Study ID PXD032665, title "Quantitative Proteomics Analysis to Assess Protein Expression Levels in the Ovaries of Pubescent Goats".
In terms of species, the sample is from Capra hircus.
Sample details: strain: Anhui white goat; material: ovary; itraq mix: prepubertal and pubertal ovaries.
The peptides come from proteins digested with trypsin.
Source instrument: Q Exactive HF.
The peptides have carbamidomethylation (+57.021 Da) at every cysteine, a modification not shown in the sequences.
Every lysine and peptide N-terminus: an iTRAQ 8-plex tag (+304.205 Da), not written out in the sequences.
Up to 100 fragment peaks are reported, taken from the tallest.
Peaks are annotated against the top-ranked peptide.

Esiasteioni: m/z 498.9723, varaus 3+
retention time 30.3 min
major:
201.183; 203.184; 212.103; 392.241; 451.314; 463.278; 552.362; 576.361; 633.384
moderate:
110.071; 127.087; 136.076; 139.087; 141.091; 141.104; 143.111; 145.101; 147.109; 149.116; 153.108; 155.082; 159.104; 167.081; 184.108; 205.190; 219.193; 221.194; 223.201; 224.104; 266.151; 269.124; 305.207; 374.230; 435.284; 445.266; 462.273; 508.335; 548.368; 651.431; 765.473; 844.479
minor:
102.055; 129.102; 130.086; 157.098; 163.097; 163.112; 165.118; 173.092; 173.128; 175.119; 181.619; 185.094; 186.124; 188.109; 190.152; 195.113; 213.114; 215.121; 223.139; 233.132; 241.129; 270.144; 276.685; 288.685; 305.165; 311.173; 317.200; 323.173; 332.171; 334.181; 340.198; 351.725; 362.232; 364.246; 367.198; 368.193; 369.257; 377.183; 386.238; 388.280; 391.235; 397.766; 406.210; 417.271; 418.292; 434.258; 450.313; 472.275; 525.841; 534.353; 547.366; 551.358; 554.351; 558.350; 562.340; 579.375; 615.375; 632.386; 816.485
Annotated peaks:
- int GP-CO, 127.087
- int GP, 155.082
- int PN-CO, 184.108
- int PN, 212.103
- int GPN, 269.124
- y2(2+), 276.685
- a1, 364.246
- int GPNV, 368.193
- b1, 392.241
- a2, 435.284
- b2-H2O, 445.266
- y1, 451.314
- b2, 463.278
- y2-H2O, 534.353
- a3, 548.368
- y2, 552.362
- b3-H2O, 558.350
- b3, 576.361
- b4-H2O, 615.375
- b4, 633.384
- y3, 651.431
- y4, 765.473
- a6, 816.485
- b6, 844.479
Candidate sequences: {"SALGPNVTK": "confident, 99%"}
Mods: only the fixed ones | Molecular formula: C52[13C]14H115N17[15N]2O19 | Monoisotopic mass: 1493.9027 Da | Error: -5.1 ppm | Share of listed intensity explained: 52% | Cleavages seen: 8 of 8 | Neutral mass: 1493.895 Da